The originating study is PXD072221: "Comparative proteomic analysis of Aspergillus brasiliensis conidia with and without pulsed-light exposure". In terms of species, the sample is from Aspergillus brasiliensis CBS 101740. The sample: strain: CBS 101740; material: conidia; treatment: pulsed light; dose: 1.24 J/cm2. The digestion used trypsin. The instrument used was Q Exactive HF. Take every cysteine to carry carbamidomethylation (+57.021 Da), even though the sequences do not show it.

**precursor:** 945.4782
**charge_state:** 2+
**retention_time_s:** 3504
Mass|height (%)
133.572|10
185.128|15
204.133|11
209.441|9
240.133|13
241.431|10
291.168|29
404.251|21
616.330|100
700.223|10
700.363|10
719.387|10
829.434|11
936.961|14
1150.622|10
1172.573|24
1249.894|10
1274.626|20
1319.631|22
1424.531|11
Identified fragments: y2 (204.133), y3 (291.168), y4 (404.251), y6 (616.330), b2 (185.128), b11 (1274.626), b6-NH3 (700.363), prec-NH3²⁺ (936.961)
Interpretation: LAEQKFDLDDVPDLSGK (strong, 90%)
PTMs: none | Chemical formula: C83H132N20O30 | Theoretical neutral mass: 1888.9418 Da | Mass error: +0.0 ppm | Share of listed intensity explained: 60% | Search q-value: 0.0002 | Source protein: Retinol dehydrogenase 12 (ASPBRDRAFT_162852, A0A1L9U648) | Position in protein: 19-35 | Taxon: Aspergillus brasiliensis